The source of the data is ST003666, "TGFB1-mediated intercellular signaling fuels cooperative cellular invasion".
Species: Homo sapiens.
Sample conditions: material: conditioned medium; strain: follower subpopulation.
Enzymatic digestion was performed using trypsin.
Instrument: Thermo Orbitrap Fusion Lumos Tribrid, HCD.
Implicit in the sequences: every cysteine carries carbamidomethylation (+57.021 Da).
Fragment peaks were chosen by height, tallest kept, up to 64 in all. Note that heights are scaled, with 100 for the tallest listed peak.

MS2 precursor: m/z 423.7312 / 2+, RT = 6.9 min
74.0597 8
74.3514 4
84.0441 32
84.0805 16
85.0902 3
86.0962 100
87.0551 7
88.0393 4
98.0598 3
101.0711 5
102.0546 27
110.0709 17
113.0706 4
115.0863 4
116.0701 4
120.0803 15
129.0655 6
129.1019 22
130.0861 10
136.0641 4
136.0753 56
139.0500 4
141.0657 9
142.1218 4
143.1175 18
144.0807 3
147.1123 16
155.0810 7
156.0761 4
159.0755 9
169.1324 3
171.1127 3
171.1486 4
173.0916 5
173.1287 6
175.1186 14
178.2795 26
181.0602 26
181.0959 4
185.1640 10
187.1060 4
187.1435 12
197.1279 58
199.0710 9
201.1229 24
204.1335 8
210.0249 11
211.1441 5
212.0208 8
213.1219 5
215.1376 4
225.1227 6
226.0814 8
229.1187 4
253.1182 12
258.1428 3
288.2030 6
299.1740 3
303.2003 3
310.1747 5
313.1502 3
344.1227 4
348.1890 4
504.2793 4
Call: TLDVDVGK - highly likely
PTMs: none; Monoisotopic mass: 845.4494 Da; Mass error: -1.9 ppm; Neutral mass: 845.448 Da
Fragment annotation: a1+ 74.0597, Imm-K-NH3 84.0805, Imm-L/I 86.0962, Imm-D 88.0393, y1-H2O+ 129.1019, y1-NH3+ 130.0861, y1+ 147.1123, y2-NH3+ 187.1060, a2+ 187.1435, b2-H2O+ 197.1279, y2+ 204.1335, b2+ 215.1376, y3+ 303.2003